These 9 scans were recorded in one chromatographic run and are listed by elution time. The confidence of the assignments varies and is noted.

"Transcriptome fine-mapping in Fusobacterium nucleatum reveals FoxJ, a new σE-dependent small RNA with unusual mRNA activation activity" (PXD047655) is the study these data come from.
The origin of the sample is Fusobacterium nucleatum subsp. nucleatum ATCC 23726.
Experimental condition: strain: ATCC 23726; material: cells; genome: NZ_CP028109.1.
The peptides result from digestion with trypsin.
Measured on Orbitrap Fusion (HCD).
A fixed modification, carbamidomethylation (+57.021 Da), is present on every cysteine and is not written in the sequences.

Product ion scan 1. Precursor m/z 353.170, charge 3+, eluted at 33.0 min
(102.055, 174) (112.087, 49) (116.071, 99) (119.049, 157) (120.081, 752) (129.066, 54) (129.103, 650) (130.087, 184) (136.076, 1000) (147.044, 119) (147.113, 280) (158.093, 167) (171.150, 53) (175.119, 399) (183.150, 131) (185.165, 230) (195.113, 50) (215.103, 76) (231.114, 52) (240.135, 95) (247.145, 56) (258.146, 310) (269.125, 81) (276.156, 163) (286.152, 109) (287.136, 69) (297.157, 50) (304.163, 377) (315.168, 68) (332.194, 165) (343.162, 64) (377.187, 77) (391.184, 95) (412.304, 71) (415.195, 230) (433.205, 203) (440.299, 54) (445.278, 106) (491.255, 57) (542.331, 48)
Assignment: YKGEFEER - highly likely
Fragment matches: 102.055 imm E, 112.087 imm R-NH3, 120.081 imm F, 136.076 imm Y, 158.093 y1-NH3, 175.119 y1, 286.152 y2-H2O, 287.136 y2-NH3, 297.157 internal KGE-H2O, 304.163 y2, 315.168 internal KGE, 415.195 y3-H2O, 433.205 y3

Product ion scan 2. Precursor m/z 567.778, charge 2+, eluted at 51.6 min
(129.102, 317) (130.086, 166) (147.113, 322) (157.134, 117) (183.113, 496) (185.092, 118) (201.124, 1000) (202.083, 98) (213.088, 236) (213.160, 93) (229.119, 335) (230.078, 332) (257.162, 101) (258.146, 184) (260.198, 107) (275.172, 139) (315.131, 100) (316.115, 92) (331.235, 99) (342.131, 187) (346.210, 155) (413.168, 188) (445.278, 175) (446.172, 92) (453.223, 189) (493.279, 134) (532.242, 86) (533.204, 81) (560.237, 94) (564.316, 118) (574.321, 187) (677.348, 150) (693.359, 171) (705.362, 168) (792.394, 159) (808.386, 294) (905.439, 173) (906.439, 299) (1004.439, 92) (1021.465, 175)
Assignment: LDNSMENAIK - almost certain
Fragment matches: 129.102 y1-H2O, 130.086 y1-NH3, 147.113 y1, 201.124 a2, 202.083 internal NS, 229.119 b2, 230.078 internal DN, 260.198 y2, 315.131 internal ENA, 331.235 y3, 413.168 b4-NH3, 445.278 y4, 446.172 internal MENA, 574.321 y5, 705.362 y6, 792.394 y7, 906.439 y8, 1004.439 y9-NH3, 1021.465 y9
Probable second peptide in the scan: EVPDEAFAQK (2+, m/z 567.28): 275.172 y2, 346.210 y3, 493.279 y4, 564.316 y5, 693.359 y6, 808.386 y7, 905.439 y8

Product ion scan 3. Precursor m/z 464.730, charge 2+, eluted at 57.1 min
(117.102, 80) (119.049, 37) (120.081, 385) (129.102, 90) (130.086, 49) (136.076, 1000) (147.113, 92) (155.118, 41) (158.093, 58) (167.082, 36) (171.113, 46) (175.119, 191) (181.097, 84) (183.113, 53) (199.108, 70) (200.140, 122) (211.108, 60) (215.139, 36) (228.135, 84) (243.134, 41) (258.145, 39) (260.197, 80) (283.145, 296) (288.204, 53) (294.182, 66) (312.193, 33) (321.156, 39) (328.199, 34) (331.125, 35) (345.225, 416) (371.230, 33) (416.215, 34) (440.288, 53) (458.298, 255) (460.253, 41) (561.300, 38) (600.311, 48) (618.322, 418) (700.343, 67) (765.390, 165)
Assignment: YFGTDGIR - almost certain
Fragment matches: 120.081 imm F, 136.076 imm Y, 158.093 y1-NH3, 171.113 internal GI, 175.119 y1, 283.145 a2, 288.204 y2, 328.199 y3-NH3, 331.125 internal GTDG, 345.225 y3, 460.253 y4, 561.300 y5, 600.311 y6-H2O, 618.322 y6, 765.390 y7

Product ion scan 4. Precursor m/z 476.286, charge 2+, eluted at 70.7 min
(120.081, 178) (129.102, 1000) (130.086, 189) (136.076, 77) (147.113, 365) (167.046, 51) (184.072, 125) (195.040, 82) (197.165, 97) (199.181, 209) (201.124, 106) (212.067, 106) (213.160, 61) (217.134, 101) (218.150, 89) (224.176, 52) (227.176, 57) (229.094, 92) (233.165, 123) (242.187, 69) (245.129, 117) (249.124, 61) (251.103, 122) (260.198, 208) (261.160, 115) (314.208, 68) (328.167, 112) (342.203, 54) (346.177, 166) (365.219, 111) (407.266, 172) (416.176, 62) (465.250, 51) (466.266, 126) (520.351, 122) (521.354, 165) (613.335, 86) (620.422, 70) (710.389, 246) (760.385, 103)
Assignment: KLPFTFAK - about even; KIPFTFAK - about even
The I/L forms fit the peaks equally well.
Fragment matches (best match): 120.081 imm F, 129.102 y1-H2O, 130.086 y1-NH3, 147.113 y1, 201.124 y2-NH3, 218.150 y2, 224.176 b2-H2O, 242.187 b2, 328.167 internal PFT-H2O, 346.177 internal PFT, 365.219 y3, 466.266 y4, 613.335 y5, 710.389 y6

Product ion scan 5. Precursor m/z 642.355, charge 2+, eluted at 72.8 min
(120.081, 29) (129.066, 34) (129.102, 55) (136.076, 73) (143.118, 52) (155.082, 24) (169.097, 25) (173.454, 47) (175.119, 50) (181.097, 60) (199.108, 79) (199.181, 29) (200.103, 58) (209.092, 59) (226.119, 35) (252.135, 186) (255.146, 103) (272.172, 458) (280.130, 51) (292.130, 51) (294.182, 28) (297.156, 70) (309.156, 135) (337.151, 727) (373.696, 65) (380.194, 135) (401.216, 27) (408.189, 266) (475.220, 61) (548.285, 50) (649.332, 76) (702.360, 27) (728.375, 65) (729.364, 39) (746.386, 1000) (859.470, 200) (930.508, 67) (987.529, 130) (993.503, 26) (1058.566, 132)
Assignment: KGEAIYTNIFK - about even
Fragment matches: 120.081 imm F, 129.102 y1-H2O, 136.076 imm Y, 169.097 b2-NH3, 294.182 y2, 297.156 b3-H2O, 373.696 b7-NH3++, 746.386 b7-NH3
Probable second peptide in the scan: EPAGALPTFEPR (2+, m/z 642.83): 175.119 y1, 272.172 y2, 401.216 y3, 548.285 y4, 649.332 y5, 859.470 y7, 930.508 y8, 987.529 y9, 1058.566 y10

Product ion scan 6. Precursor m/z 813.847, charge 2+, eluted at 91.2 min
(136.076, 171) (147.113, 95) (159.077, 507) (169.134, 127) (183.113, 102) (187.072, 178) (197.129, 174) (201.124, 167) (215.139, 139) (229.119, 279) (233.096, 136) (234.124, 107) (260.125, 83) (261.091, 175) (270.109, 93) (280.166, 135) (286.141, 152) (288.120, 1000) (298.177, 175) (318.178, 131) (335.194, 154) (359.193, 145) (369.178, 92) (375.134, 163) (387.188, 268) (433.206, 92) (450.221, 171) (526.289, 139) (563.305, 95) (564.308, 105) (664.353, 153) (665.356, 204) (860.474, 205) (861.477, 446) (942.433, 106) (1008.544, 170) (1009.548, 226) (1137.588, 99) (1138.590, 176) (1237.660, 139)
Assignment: MENFYFNTFDGNK - highly likely
Fragment matches: 136.076 imm Y, 147.113 y1, 233.096 a2, 261.091 b2, 318.178 y3, 375.134 b3, 433.206 y4, 942.433 y8

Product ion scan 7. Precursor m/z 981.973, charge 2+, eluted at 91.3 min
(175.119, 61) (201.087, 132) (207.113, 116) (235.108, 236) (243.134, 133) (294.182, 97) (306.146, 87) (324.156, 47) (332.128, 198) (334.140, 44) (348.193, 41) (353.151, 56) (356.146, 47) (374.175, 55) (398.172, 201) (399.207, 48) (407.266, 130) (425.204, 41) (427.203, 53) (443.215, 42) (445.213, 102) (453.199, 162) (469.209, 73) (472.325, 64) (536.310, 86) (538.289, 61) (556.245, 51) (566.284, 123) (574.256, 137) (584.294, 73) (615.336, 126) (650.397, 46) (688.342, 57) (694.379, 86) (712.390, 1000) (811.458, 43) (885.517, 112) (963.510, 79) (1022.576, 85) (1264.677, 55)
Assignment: YAYAIEYDYVPPEEIK - highly likely
Fragment matches: 207.113 a2, 235.108 b2, 243.134 internal IE, 294.182 internal VPP, 306.146 internal AYA, 324.156 internal PPE, 348.193 internal YAI, 356.146 internal PEE, 398.172 b3, 453.199 internal PPEE, 469.209 b4, 566.284 internal PPEEI, 615.336 y5, 694.379 y6-H2O, 712.390 y6, 811.458 y7

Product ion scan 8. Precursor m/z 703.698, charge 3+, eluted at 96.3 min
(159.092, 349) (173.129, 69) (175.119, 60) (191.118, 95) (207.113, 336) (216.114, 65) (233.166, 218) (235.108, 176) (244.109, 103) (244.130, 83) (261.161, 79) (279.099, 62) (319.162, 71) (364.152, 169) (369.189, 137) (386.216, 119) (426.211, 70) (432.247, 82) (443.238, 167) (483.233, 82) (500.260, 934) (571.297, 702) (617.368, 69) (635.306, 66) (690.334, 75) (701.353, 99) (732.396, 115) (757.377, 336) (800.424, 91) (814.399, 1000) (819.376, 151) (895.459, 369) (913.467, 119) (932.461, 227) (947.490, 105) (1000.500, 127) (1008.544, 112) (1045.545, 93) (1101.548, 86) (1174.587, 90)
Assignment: FIDKIDYITSVGWAGGPGGR - almost certain
Fragment matches: 159.092 imm W, 175.119 y1, 216.114 internal GW-CO, 233.166 a2, 244.109 internal GW, 244.130 b4-NH3++, 261.161 b2, 279.099 internal DY, 369.189 y4-NH3, 386.216 y4, 426.211 y5-NH3, 443.238 y5, 483.233 y6-NH3, 500.260 y6, 571.297 y7, 617.368 b5, 732.396 b6, 757.377 y8, 814.399 y9, 895.459 b7, 913.467 y10, 1000.500 y11, 1008.544 b8, 1101.548 y12

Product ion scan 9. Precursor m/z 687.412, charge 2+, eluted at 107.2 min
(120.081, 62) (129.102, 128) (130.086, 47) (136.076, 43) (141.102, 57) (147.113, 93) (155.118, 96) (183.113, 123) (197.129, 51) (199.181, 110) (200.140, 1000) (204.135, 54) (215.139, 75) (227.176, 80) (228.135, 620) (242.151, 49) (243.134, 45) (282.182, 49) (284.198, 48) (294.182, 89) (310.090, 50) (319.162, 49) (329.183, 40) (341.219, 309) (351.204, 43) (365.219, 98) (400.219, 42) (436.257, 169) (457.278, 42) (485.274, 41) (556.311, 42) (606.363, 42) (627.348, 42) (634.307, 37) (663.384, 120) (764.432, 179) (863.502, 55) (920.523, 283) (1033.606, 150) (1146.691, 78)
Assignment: NILLGVTGGIAAFK - almost certain
Fragment matches: 120.081 imm F, 129.102 y1-H2O, 130.086 y1-NH3, 147.113 y1, 199.181 internal IL-CO, 200.140 a2, 227.176 internal IL, 228.135 b2, 242.151 internal GIA, 284.198 internal LLG, 294.182 y2, 329.183 internal TGGI, 341.219 b3, 365.219 y3, 436.257 y4, 606.363 y6, 663.384 y7, 764.432 y8, 863.502 y9, 920.523 y10, 1033.606 y11, 1146.691 y12